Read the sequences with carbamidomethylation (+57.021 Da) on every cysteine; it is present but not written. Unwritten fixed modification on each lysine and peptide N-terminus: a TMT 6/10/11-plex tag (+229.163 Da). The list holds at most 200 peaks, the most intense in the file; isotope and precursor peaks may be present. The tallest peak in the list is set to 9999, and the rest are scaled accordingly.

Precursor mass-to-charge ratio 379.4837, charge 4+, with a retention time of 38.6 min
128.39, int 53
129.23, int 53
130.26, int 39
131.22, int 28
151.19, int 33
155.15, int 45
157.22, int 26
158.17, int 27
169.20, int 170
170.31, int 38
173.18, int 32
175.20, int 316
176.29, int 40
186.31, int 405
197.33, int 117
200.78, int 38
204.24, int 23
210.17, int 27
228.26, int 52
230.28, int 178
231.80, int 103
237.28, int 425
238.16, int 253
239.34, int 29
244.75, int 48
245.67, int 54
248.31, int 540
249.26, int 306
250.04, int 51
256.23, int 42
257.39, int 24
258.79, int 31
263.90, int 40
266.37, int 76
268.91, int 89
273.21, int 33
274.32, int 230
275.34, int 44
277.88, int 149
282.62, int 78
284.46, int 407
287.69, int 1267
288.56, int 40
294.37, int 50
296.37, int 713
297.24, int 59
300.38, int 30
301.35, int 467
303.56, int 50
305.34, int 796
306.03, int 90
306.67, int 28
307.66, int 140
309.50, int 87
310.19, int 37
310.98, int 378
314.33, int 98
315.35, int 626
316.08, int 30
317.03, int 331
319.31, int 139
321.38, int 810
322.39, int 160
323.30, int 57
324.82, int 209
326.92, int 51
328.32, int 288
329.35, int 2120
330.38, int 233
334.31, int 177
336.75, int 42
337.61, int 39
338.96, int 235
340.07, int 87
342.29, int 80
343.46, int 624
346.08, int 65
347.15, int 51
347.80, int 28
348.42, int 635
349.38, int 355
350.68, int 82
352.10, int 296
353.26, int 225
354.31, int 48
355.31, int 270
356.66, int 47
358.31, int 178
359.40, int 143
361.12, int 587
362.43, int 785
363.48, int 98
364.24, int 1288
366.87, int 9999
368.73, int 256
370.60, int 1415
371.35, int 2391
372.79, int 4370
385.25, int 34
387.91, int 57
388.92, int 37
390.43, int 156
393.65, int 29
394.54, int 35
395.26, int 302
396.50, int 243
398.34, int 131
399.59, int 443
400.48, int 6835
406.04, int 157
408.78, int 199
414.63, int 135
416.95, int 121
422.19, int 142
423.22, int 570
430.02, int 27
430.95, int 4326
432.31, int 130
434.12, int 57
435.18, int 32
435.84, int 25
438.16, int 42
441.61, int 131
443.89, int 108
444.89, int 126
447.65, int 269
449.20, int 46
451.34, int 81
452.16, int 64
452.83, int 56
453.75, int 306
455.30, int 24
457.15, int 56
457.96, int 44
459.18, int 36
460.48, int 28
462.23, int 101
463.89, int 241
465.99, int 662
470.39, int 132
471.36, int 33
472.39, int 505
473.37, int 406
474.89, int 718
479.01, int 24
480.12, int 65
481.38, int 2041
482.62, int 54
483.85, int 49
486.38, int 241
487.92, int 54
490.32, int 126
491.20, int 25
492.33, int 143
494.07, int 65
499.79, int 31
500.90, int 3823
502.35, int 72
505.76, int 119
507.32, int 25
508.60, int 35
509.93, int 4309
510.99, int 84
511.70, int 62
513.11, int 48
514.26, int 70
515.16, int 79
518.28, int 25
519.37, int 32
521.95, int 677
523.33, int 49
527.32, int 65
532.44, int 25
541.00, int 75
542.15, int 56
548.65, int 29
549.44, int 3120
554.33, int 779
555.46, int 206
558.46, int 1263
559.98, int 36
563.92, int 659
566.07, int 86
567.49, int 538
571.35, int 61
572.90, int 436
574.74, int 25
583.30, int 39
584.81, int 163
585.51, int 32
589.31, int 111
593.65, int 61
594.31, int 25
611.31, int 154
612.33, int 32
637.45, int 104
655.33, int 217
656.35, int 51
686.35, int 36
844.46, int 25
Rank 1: VAPGTHRPVPVR - secure, 99%
Precursor mass error: +0.8 ppm | Intensity explained: 52% | Bond coverage: 10 of 11 | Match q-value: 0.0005 | Protein match: S-adenosylmethionine synthase (PAPYR_3833, A0ABQ8UNS9) | Residues: 181-192
Interpreted peaks: 175.20 y1+ | 274.32 y2+ | 287.69 y7+++ | 301.35 a1+ | 321.38 y8+++ | 329.35 b1+ | 362.43 y6++ | 371.35 y3+ | 372.79 y10+++ | 400.48 b2+ | 430.95 y7++ | 474.89 b7++ | 481.38 y8++ | 500.90 y9-H2O++ | 509.93 y9++ | 549.44 y5-H2O+ | 554.33 b4+ | 555.46 b4+ M+1 | 558.46 y10++ | 567.49 y5+

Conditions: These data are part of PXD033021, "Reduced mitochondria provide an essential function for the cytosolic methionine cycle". Sampled organism(s): Paratrimastix pyriformis. The study maps the subcellular proteome of the free-living anaerobic flagellate Paratrimastix pyriformis, which has reduced mitochondria, using LOPIT. Differential centrifugation fractions were TMT-labelled, pooled into one multiplex and split into high-pH reversed-phase fractions, to assign proteins to organelles including those of one-carbon folate metabolism. Experimental condition: material: cells; tmt channels: differential centrifugation subcellular fractions (LOPIT). Cleaved with trypsin. Recorded with CID fragmentation (instrument: Orbitrap Fusion). Expect fragment mass errors of up to 0.5 m/z.